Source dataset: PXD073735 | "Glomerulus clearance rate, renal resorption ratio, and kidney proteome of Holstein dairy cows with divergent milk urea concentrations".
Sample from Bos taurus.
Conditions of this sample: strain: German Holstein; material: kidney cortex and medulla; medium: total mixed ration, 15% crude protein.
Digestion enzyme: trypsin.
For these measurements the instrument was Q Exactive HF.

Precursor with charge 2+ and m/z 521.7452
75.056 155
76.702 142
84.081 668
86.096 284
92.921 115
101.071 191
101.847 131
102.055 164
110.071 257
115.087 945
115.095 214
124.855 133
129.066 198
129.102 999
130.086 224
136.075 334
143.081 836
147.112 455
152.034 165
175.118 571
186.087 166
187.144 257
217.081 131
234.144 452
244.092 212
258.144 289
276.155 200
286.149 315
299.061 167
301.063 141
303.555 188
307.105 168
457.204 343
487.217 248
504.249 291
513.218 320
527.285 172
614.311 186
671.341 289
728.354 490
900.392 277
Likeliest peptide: AAGDGGSGPPEK - almost certain, 99%
Calculated mass: 1041.4727 Da; Precursor error: +3.0 ppm; Matched intensity: 51%; Backbone bonds with an ion: 7 of 11; Protein match: E3 ubiquitin protein ligase (RNF40, A0AAA9TGQ3); Residues: 9-20; Order not fixed by the main ion series: G3-D4, G8-P10
What each peak is:
y1	147.112
y2	276.155
y5	527.285
y6	614.311
y7	671.341
y8	728.354
y10	900.392
b2	143.081
y1-H2O	129.102
y1-NH3	130.086
y2-H2O	258.144
a2	115.087
AGD internal	244.092
immonium K-NH3	84.081
immonium E	102.055